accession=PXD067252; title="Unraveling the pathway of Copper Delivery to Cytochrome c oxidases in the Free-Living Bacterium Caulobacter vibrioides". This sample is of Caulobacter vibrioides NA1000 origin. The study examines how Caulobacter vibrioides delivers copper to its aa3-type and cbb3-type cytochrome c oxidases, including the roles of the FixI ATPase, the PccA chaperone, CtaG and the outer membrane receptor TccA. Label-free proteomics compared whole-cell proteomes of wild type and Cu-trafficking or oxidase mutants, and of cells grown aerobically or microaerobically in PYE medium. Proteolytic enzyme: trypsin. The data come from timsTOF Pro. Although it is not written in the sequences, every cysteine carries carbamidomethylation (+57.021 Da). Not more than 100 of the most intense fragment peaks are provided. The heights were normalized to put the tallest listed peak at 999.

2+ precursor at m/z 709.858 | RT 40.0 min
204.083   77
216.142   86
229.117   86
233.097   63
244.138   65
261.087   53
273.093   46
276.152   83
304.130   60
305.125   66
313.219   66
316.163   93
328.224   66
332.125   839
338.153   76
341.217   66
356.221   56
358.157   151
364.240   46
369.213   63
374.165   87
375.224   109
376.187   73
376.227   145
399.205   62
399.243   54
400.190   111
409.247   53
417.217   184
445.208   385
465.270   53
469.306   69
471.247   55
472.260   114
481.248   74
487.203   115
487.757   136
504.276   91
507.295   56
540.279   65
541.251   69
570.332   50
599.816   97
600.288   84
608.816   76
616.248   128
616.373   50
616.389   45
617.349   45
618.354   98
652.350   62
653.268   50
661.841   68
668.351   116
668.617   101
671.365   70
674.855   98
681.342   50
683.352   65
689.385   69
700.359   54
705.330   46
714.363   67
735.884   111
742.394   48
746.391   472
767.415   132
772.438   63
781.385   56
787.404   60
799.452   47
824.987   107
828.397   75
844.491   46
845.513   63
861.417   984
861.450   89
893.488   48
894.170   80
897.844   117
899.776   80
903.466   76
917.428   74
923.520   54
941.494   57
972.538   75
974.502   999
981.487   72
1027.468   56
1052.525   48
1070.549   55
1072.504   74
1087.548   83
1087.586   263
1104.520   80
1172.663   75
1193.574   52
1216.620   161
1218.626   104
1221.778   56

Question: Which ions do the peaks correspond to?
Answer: 276.152 -> y2 +EK, 375.224 -> y3 +V, 504.276 -> y4 +E, 617.349 -> y5 +L, 746.391 -> y6 +E, 861.417 -> y7 +D, 974.502 -> y8 +I, 487.757 -> y8++, 1087.586 -> y9 +I, 1216.620 -> y10 +E, 608.816 -> y10++, 332.125 -> b3 +AME, 445.208 -> b4 +I, 1070.549 -> y9-NH3, 599.816 -> y10-H2O++, 540.279 -> b5-H2O, 304.130 -> a3, 417.217 -> a4, 229.117 -> internal-ID, 233.097 -> internal-ME-CO, 261.087 -> internal-ME, 358.157 -> internal-IDE, 471.247 -> internal-EIID, 487.203 -> internal-DELE

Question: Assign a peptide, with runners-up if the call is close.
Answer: {"AMEIIDELEVEK": "very high"}

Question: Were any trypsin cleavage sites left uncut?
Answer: Missed cleavages: none.

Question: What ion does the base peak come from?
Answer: mz=974.502; ion=y8; description=the last 8 residues (IDELEVEK), charge 1+

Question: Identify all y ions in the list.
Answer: y2, y3, y4, y5, y6, y7, y8, y9 and y10.